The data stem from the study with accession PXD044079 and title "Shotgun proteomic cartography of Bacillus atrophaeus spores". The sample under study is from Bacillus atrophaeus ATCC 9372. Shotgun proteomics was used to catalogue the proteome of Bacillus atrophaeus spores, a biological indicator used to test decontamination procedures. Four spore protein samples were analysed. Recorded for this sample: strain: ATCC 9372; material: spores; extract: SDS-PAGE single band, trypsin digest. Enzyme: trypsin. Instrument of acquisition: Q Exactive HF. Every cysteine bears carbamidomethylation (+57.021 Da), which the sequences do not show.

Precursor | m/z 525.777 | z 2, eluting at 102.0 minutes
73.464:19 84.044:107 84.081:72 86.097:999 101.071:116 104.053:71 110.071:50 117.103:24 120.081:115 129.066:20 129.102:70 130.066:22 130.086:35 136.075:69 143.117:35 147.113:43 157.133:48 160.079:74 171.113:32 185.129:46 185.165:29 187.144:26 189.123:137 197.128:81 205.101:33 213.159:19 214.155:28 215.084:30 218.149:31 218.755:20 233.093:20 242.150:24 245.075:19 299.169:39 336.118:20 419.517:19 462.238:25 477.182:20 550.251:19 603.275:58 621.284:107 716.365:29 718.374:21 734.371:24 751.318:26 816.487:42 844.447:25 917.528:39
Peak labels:
- 189.12: y_2 +IG
- 185.13: b_2 +IA
- 621.28: b_6
- 734.37: b_7 +L
- 171.11: y_2-H2O
- 299.17: y_3-H2O
- 603.28: b_6-H2O
- 716.37: b_7-H2O
- 157.13: a_2
- 214.16: LQ-CO internal
- 242.15: LQ internal
- 336.12: DYG internal
- 462.24: YGLQ internal
- 84.04: imm. Q-NH3
- 86.10: imm. L/I
- 101.07: imm. Q
- 136.08: imm. Y
Match: IATDYGLQIG
Confidence in the match: highly likely
Source protein: Stress adaptation protein (BATR1942_20080, A0ABN3ZFL8)
Order not fixed by the main ion series: I1-A2, T3-G6, I9-G10